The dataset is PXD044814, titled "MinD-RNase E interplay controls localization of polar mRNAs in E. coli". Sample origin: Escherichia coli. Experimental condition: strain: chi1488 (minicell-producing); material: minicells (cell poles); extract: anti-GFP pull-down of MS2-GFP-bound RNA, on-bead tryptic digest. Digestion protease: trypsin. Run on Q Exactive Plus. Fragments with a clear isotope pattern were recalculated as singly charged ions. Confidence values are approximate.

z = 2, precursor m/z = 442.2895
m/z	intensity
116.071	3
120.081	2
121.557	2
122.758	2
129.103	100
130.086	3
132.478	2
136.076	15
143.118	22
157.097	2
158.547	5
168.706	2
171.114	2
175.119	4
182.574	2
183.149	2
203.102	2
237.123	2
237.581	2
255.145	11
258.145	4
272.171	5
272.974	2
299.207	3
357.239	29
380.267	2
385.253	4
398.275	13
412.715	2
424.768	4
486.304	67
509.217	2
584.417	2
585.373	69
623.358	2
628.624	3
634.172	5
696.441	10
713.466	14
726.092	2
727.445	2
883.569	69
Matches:
  GLKVTLPR	99%
Formula: C40H74N12O10
Calculated mass: 882.5651 Da
Intensity explained: 65%
Protein match: Ferric uptake regulation protein (fur, P0A9B1)
Location: 12-19
Protein's organism: Escherichia coli
Cleavage: one end was not made by the enzyme
Identified fragments:
m/z 585.373: y5
m/z 883.569: precursor
m/z 486.304: y4
m/z 357.239: y6^2
m/z 143.118: a2
m/z 713.466: y6
m/z 398.275: b4
m/z 255.145: y2-NH3
m/z 696.441: y6-NH3
m/z 272.171: y2
m/z 385.253: y3
m/z 175.119: y1
m/z 299.207: b3
m/z 380.267: b4-H2O
m/z 171.114: b2